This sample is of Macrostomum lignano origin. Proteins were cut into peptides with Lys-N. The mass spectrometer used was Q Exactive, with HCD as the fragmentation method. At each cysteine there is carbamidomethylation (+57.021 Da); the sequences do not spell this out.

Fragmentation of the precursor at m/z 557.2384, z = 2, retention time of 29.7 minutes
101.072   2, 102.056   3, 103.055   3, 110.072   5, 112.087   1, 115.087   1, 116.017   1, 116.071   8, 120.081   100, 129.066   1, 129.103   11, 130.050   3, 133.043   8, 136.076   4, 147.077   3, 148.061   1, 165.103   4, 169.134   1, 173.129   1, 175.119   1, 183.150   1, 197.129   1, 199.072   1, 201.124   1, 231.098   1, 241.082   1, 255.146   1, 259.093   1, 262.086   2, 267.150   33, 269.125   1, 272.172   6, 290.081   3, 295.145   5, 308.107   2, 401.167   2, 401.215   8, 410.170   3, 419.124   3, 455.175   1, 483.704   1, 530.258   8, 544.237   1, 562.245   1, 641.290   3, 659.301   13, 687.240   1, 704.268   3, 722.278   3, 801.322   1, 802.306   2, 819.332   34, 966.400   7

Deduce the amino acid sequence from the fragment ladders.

Neutral mass 1112.462 Da (precursor m/z 557.2384, 2+).

y series, read from the C-terminus, starting from water plus a proton (19.018):
y1 116.071: +97.053 = P
y2 272.172: +156.101 = R
y3 401.215: +129.043 = E
y4 530.258: +129.043 = E
y5 659.301: +129.043 = E
y6 819.332: +160.031 = C(+57.02)
y7 966.400: +147.068 = F
Step from the last y ion to MH+: 147.07 = F

Reading from the N-terminal end, the b series starts at a proton (1.007):
b2 295.145: +294.138 = a mass that would fit F + F
b3 455.175: +160.030 = C(+57.02)

Peptide: FFCEEERP | calculated mass: 1112.460 Da.

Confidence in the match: 0.99
What each peak is: 102.056 [E immonium] | 112.087 [R-NH3 immonium] | 116.071 [y1] | 120.081 [F immonium] | 133.043 [C(cam) immonium] | 231.098 [internal EE-CO] | 241.082 [internal EE-H2O] | 255.146 [y2-NH3] | 259.093 [internal EE] | 262.086 [internal CE-CO] | 267.150 [a2] | 272.172 [y2] | 290.081 [internal CE] | 295.145 [b2] | 308.107 [internal FC] | 401.167 [y6-H2O++] | 401.215 [y3] | 410.170 [y6++] | 419.124 [internal CEE] | 455.175 [b3] | 483.704 [y7++] | 530.258 [y4] | 544.237 [internal EEER] | 641.290 [y5-H2O] | 659.301 [y5] | 801.322 [y6-H2O] | 802.306 [y6-NH3] | 819.332 [y6] | 966.400 [y7]